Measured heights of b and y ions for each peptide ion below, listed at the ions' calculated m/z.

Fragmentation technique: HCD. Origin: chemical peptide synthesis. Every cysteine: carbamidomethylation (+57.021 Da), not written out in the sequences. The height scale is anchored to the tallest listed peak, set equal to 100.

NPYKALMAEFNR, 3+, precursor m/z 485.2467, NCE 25
#1 175.12(5) y_1
#2 212.10(4) b_2
#3 218.62(5) y_3(2+)
#4 283.14(3) y_4(2+)
#5 289.16(10) y_2
#6 318.66(15) y_5(2+)
#7 344.19(2) b_6(2+)
#8 375.17(3) b_3
#9 384.18(11) y_6(2+)
#10 409.72(4) b_7(2+)
#11 436.23(68) y_3
#12 440.72(1) y_7(2+)
#13 445.23(3) b_8(2+)
#14 503.26(1) b_4
#15 509.75(2) b_9(2+)
#16 540.29(11) y_9(2+)
#17 565.27(70) y_4
#18 574.30(5) b_5
#19 621.82(20) y_10(2+)
#20 636.31(100) y_5
#21 670.34(31) y_11(2+)
#22 687.38(14) b_6
#23 767.35(19) y_6
#24 818.42(5) b_7
#25 880.43(4) y_7
#26 889.46(3) b_8
#27 951.47(6) y_8

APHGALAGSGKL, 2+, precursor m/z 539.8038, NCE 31
#1 132.10(2) y_1
#2 169.10(4) b_2
#3 260.20(3) y_2
#4 306.16(8) b_3
#5 317.22(2) y_3
#6 363.18(1) b_4
#7 381.70(1) b_9(2+)
#8 404.25(2) y_4
#9 434.21(3) b_5
#10 455.76(100) y_10(2+)
#11 461.27(4) y_5
#12 474.26(5) b_11(2+)
#13 504.29(13) y_11(2+)
#14 532.31(4) y_6
#15 547.30(3) b_6
#16 618.34(3) b_7
#17 645.39(3) y_7
#18 675.36(2) b_8
#19 716.43(3) y_8
#20 762.39(3) b_9
#21 773.45(15) y_9
#22 819.41(7) b_10
#23 910.51(10) y_10

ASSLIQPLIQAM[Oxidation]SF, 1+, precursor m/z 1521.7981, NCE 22
#1 472.28(3) b_5
#2 599.25(6) y_5
#3 600.34(10) b_6
#4 697.39(2) b_7
#5 712.33(8) y_6
#6 810.47(16) b_8
#7 922.47(100) y_8
#8 923.56(51) b_9
#9 1050.53(32) y_9
#10 1051.61(26) b_10
#11 1122.65(23) b_11
#12 1163.61(6) y_10
#13 1269.69(18) b_12
#14 1276.70(1) y_11
#15 1356.72(12) b_13
#16 1363.73(2) y_12

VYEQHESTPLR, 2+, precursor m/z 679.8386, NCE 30
#1 175.12(39) y_1
#2 263.14(47) b_2
#3 385.26(26) y_3
#4 392.18(18) b_3
#5 420.22(35) y_7(2+)
#6 484.25(16) y_8(2+)
#7 486.30(19) y_4
#8 548.77(62) y_9(2+)
#9 573.34(50) y_5
#10 630.30(100) y_10(2+)
#11 657.30(14) b_5
#12 702.38(67) y_6
#13 786.34(18) b_6
#14 839.44(93) y_7
#15 967.50(28) y_8
#16 1096.54(44) y_9

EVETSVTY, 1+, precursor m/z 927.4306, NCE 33
#1 182.08(11) y_1
#2 229.12(100) b_2
#3 283.13(90) y_2
#4 358.16(94) b_3
#5 459.21(34) b_4
#6 546.24(20) b_5
#7 746.36(14) b_7

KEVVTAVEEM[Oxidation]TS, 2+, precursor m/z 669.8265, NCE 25
#1 106.05(2) y_1
#2 207.10(56) y_2
#3 258.14(8) b_2
#4 354.13(23) y_3
#5 357.21(23) b_3
#6 428.74(5) b_8(2+)
#7 456.28(52) b_4
#8 483.18(14) y_4
#9 493.26(11) b_9(2+)
#10 557.33(27) b_5
#11 566.78(24) b_10(2+)
#12 612.22(25) y_5
#13 617.31(26) b_11(2+)
#14 628.37(40) b_6
#15 711.29(13) y_6
#16 727.43(100) b_7
#17 782.32(10) y_7
#18 856.48(39) b_8
#19 883.37(20) y_8
#20 982.44(5) y_9
#21 985.52(35) b_9
#22 1132.56(32) b_10

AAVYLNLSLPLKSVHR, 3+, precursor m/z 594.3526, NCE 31
#1 143.08(29) b_2
#2 175.12(16) y_1
#3 242.15(40) b_3
#4 312.18(4) y_2
#5 405.21(7) b_4
#6 411.25(6) y_3
#7 418.76(27) y_7(2+)
#8 475.30(9) y_8(2+)
#9 498.28(17) y_4
#10 518.30(2) b_5
#11 518.82(15) y_9(2+)
#12 575.36(21) y_10(2+)
#13 626.37(10) y_5
#14 632.38(67) y_11(2+)
#15 688.92(74) y_12(2+)
#16 739.46(5) y_6
#17 770.45(82) y_13(2+)
#18 819.99(22) y_14(2+)
#19 836.51(100) y_7
#20 855.51(3) y_15(2+)
#21 949.59(14) y_8
#22 1036.63(29) y_9
#23 1149.71(5) y_10
#24 1263.75(6) y_11
#25 1376.84(1) y_12

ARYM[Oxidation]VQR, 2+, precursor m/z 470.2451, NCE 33
#1 175.12(100) y_1
#2 228.15(14) b_2
#3 303.18(10) y_2
#4 402.25(15) y_3
#5 637.31(11) b_5
#6 712.34(22) y_5
#7 765.37(10) b_6

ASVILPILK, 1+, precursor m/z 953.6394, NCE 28
#1 258.14(9) b_3
#2 260.20(8) y_2
#3 371.23(33) b_4
#4 470.33(100) y_4
#5 484.31(13) b_5
#6 581.37(10) b_6
#7 583.42(17) y_5
#8 694.45(8) b_7
#9 696.50(6) y_6
#10 795.57(1) y_7
#11 807.53(4) b_8